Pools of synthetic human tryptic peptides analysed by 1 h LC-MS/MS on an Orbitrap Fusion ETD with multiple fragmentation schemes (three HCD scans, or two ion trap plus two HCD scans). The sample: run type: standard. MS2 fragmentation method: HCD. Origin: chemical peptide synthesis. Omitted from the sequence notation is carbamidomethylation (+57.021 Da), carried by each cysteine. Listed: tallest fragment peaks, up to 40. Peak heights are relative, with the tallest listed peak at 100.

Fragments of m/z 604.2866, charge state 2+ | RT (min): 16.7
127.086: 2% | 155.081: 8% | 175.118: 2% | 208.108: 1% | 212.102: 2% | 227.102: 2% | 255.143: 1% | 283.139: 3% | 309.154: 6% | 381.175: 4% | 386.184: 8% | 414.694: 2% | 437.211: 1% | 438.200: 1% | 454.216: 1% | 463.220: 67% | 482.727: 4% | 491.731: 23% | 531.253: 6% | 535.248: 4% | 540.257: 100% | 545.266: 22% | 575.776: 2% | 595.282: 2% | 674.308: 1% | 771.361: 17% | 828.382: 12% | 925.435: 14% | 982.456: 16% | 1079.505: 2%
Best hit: GAPGPGPEPGSER 0.99
Molecular formula: C50H78N16O19; Monoisotopic mass: 1206.5629 Da; Error: -3.5 ppm; Explained intensity: 100%; Bond coverage: 9 of 12; Residues the ladder does not order: P9-E12
Fragment annotation:
y1	175.12
y5	545.27
y6	674.31
y7	771.36
y7(2+)	386.18
y8	828.38
y8(2+)	414.69
y9	925.44
y9(2+)	463.22
y10	982.46
y10(2+)	491.73
y11	1079.51
y11(2+)	540.26
y12(2+)	575.78
b4	283.14
b6	437.21
y9-H2O(2+)	454.22
y10-H2O(2+)	482.73
y11-H2O(2+)	531.25
b3-H2O	208.11
a4	255.14
prec-H2O(2+)	595.28
internal PG-CO	127.09
internal PG	155.08
internal GPG	212.10
internal PE	227.10
internal PGPG	309.15
internal PGPE	381.18
internal PGPGPE	535.25